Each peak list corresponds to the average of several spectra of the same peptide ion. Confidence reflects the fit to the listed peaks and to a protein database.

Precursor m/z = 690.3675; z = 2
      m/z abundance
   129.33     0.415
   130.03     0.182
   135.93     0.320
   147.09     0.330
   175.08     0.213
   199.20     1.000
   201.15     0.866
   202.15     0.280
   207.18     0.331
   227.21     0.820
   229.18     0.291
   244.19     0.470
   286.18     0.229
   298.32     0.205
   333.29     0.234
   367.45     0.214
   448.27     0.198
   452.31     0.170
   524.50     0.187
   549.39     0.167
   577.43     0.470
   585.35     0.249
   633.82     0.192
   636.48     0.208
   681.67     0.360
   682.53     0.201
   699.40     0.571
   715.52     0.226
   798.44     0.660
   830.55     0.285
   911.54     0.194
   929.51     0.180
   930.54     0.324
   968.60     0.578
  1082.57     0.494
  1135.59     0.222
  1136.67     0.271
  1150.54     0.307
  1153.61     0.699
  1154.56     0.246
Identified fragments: y1+ (147.09) | a2+ (199.20) | b2+ (227.21) | b3+ (298.32) | y3+ (333.29) | y4+ (448.27) | b5-NH3+ (452.31) | b10++ (524.50) | y11++ (577.43) | y5+ (585.35) | y12++ (633.82) | p-H2O++ (681.67) | y6+ (699.40) | y7+ (798.44) | y8+ (911.54) | y9+ (968.60) | y10+ (1082.57) | y11-H2O+ (1135.59) | y11-NH3+ (1136.67) | y11+ (1153.61) | y11+ M+1 (1154.56)
Interpretation: LLANGLVNHDGEK [99%]
Formula: C59H98N18O20
Calculated monoisotopic mass: 1378.7205 Da
Explained intensity: 59%
Residues whose order the peaks leave open: G11-E12

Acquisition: Source organism: Zea mays. Ion dissociation was performed by HCD. MS2 resolution: low (0.5 m/z tolerance).